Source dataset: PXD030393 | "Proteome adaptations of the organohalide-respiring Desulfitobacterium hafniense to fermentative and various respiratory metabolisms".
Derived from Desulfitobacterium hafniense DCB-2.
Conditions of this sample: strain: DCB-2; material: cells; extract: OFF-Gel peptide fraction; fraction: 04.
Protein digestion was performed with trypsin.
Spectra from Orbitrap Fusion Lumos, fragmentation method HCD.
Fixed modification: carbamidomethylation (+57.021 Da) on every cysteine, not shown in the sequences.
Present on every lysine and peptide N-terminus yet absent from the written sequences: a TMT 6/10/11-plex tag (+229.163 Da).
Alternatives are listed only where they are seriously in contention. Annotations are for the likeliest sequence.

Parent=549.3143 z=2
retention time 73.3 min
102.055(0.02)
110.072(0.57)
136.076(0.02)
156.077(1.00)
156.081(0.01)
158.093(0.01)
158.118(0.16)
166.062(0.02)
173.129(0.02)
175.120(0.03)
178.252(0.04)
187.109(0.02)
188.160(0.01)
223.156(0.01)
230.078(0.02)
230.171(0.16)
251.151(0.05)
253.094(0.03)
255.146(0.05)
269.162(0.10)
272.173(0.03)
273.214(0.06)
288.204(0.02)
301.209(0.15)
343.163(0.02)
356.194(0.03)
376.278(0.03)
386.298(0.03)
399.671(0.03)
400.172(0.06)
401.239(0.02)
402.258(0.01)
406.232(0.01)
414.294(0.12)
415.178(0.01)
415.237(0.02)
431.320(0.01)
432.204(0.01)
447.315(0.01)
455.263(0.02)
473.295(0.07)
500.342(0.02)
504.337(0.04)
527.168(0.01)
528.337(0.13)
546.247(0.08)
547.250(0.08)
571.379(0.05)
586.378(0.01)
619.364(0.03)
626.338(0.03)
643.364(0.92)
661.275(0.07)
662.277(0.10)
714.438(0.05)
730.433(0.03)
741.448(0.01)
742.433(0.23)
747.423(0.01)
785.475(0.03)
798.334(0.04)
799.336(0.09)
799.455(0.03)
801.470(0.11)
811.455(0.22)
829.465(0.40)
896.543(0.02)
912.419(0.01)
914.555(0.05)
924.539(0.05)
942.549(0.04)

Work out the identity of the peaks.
{"156.077": "y1 +H", "269.162": "y2 +L", "356.194": "y3 +S", "455.263": "y4 +V", "301.209": "b1 +A", "414.294": "b2 +L", "528.337": "b3 +N", "643.364": "b4 +D", "742.433": "b5 +V", "829.465": "b6 +S", "942.549": "b7 +L", "251.151": "y2-H2O", "626.338": "b4-NH3", "811.455": "b6-H2O", "924.539": "b7-H2O", "273.214": "a1", "386.298": "a2", "500.342": "a3", "714.438": "a5", "801.470": "a6", "914.555": "a7", "187.109": "internal VS", "230.078": "internal ND", "343.163": "internal LND", "110.072": "imm H", "230.171": "tag ion"}

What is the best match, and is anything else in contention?
ALNDVSLH
Posterior probability: 0.99
Competing matches: none

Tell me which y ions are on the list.
y1, y2, y3 and y4.

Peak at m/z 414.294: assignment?
The m/z 414.294 peak is b2, meaning the first 2 residues (AL), charge 1+.